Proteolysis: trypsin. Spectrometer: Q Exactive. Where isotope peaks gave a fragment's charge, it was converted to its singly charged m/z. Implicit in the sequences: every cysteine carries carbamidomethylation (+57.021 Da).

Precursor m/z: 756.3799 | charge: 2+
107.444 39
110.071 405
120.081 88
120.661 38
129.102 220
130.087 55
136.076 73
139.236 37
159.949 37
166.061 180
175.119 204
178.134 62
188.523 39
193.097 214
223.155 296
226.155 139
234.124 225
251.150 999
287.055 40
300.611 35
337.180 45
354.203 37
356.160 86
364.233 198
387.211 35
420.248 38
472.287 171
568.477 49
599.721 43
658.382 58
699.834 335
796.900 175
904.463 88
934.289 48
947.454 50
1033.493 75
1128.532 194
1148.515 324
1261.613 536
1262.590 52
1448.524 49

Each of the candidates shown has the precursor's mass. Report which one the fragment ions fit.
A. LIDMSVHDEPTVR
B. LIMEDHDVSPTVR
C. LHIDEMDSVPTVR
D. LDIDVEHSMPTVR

LHIDEMDSVPTVR, labeled C.

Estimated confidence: confident, 99%
Interpreted peaks:
y1+ 175.119
y4+ 472.287
y6+ 658.382
y7++ 387.211
y8+ 904.463
y9+ 1033.493
y10+ 1148.515
y11+ 1261.613
y12++ 699.834
b2+ 251.150
b3+ 364.233
a2+ 223.155
imm H 110.071